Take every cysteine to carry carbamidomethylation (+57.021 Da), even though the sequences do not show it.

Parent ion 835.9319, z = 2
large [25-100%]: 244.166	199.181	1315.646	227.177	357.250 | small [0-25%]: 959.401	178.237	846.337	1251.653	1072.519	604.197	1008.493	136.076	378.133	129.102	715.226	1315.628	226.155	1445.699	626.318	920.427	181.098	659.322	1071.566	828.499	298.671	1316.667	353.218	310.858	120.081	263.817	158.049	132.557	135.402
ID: IIEPM(ox)DEDELLLPK
Chance of being right: 90%
Monoisotopic mass: 1669.8484 Da | Share of listed intensity explained: 64% | Backbone bonds with an ion: 6 of 13 | Taxon: Trichoplusia ni | Observed mass: 1669.849 Da | Stretches of unproven order: P4-M5, D6-D8, E9-L11, P13-K14
Fragment assignments:
244.166 y2+
357.250 y3+
1071.566 y9+
1315.646 y11+
227.177 b2+
959.401 b8+
129.102 y1-H2O+
226.155 y2-H2O+
1251.653 y11-CH4SO+
199.181 a2+
604.197 int. PM(ox)DED

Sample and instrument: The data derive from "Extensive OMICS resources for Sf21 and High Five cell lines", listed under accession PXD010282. The study's record names Spodoptera frugiperda and Trichoplusia ni. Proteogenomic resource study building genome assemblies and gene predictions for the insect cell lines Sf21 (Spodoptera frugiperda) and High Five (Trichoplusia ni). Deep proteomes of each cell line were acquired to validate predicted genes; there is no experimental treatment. The sample: strain: High Five; material: cells; extract: tryptic peptides, high pH reversed-phase prefractionated; method: MaxQuant Andromeda peak list, HCD FTMS. Proteolytic enzyme: trypsin. Multiply charged fragments may be listed at their singly charged m/z, since the data were charge-deconvoluted.